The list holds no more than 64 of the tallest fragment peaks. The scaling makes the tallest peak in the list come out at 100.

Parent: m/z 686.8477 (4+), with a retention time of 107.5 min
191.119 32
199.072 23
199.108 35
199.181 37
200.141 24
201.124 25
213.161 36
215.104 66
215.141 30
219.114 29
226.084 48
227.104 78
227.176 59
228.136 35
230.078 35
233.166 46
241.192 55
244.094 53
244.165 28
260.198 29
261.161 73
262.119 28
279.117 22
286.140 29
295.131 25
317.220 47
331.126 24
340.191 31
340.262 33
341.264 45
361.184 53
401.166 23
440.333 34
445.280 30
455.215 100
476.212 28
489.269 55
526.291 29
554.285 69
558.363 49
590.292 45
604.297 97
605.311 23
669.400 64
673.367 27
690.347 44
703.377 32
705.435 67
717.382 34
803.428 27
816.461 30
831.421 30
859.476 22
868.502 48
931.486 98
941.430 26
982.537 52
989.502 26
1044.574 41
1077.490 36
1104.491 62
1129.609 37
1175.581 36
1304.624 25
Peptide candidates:
#1 GIPELDVPSTDPVHLDDINIDGN(deam)GLK (toss-up, 60%)
Observed mass: 2743.362 Da
Peak assignments: y2 at 260.20 | y3 at 317.22 | y5 at 489.27 | y6 at 604.30 | y7 at 717.38 | b8-H2O at 803.43 | y8 at 831.42

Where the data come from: Species sampled: Bombyx mori. Conditions of this sample: material: whole animal; time: pupa, day 3 post-pupation; stage: pupa. Protease for the digest: trypsin. Fragmentation: HCD; instrument: Orbitrap Exploris 480.